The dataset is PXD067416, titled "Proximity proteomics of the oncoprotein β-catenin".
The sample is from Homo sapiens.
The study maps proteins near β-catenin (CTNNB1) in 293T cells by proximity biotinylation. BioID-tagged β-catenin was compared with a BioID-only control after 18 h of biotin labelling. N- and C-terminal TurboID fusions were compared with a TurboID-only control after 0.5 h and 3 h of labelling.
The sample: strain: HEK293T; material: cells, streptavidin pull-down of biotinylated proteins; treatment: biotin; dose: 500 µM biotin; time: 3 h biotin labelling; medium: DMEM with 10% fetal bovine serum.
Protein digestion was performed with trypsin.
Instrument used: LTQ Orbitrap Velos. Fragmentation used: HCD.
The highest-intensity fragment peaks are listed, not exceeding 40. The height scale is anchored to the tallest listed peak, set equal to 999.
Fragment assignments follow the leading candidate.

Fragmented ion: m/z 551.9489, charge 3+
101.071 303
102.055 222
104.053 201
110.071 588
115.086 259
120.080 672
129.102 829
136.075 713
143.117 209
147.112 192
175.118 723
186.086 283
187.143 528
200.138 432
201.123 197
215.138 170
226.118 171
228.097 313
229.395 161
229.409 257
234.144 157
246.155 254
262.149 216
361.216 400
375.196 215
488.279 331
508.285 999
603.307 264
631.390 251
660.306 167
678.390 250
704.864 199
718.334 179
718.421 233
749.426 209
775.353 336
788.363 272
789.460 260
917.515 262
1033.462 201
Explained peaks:
508.285 → y4
175.118 → y1
136.075 → Y immonium
120.080 → F immonium
361.216 → y3
228.097 → b3-H2O
678.390 → y6
262.149 → y2
749.426 → y7
1033.462 → b11
704.864 → y13(2+)
660.306 → internal-PYRAGD
Matches:
#1 GSTPYRAGDAGIFVSR: secure
Chemical formula: C72H112N22O23; Calculated monoisotopic mass: 1652.8271 Da; Share of listed intensity explained: 39%; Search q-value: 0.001; Protein's organism: Homo sapiens; Stretches of unproven order: G1-T3, P4-D9